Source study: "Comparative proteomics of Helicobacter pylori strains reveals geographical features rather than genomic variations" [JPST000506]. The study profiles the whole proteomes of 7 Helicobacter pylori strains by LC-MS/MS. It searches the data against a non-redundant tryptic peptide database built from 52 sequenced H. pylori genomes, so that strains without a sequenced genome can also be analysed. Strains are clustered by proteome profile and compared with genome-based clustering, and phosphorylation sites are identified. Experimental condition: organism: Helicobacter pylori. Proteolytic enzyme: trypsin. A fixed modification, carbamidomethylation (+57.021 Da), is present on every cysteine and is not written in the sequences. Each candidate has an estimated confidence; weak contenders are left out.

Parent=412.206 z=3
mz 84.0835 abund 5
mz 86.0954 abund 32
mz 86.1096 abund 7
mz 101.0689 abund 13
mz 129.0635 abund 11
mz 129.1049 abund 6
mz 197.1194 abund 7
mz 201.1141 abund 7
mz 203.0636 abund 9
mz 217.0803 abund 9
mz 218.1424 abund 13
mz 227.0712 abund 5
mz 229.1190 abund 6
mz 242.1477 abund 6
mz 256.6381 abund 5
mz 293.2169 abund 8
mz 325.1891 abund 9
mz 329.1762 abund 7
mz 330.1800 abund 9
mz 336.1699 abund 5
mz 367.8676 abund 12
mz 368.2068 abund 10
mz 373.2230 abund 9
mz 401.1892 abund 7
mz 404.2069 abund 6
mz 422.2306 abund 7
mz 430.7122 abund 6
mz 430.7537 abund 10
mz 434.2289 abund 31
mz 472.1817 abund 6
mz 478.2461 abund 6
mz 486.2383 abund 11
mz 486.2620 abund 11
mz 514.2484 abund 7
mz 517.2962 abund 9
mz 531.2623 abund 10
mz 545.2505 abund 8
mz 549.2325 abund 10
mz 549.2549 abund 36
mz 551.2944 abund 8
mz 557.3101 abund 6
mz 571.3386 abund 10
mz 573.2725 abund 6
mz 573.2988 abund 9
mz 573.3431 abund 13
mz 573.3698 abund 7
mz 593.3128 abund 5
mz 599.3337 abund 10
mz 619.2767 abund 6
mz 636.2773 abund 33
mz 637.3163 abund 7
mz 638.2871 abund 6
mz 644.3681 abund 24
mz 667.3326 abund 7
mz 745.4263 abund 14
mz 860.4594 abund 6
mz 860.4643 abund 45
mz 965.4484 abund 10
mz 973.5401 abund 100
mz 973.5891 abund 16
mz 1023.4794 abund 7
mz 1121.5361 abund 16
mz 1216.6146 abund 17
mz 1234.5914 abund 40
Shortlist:
1. IKEDLSDSEAK (confidence 98%)
Elemental formula: C51H87N13O22 | Explained intensity: 21% | Bonds covered: 5 of 10 | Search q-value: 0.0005 | Measured neutral mass: 1233.596 Da
Annotation: 549.2549 y5, 636.2773 y6, 86.0954 imm. L/I, 434.2289 y4, 1121.5361 y10, 486.2620 b4, 599.3337 b5, 329.1762 y3-H2O